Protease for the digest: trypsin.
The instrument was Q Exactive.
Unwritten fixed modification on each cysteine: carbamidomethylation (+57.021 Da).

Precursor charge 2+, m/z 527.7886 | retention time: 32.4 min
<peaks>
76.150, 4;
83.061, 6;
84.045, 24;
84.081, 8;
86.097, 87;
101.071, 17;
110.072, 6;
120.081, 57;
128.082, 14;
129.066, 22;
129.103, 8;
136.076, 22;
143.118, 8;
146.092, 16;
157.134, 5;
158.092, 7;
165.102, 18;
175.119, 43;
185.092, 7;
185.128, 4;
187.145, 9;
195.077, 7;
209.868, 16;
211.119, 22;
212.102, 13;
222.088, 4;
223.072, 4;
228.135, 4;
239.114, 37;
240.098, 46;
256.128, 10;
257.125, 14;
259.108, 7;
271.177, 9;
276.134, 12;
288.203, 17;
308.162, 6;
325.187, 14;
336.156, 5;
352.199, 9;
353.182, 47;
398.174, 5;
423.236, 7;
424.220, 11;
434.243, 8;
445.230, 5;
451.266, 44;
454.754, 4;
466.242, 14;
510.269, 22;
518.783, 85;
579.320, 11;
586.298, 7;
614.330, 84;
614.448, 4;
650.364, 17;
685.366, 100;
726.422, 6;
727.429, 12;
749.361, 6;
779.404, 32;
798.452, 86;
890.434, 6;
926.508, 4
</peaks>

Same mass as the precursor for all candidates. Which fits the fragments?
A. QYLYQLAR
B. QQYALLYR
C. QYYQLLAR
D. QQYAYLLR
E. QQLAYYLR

Best fit: E
b and y ions matched to peaks: 3 for A, 5 for B, 2 for C, 5 for D and 8 for E.

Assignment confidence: firm
Fragment ions: y5 at 685.366, immonium L/I at 86.097, y6 at 798.452, precursor-18(2+) at 518.783, y4 at 614.330, b3-17 at 353.182, b2-17 at 240.098, y3 at 451.266, y1 at 175.119, b2-18 at 239.114, immonium Q-17 at 84.045, immonium Y at 136.076, y2 at 288.203, a1 at 101.071, b2 at 257.125, b4-17 at 424.220, y2-17 at 271.177, b3-18 at 352.199, y3-17 at 434.243, y1-17 at 158.092, b4-18 at 423.236, b5-18 at 586.298, b6-18 at 749.361, LA-28 internal at 157.134, AYY internal at 398.174, y7 at 926.508, LA internal at 185.128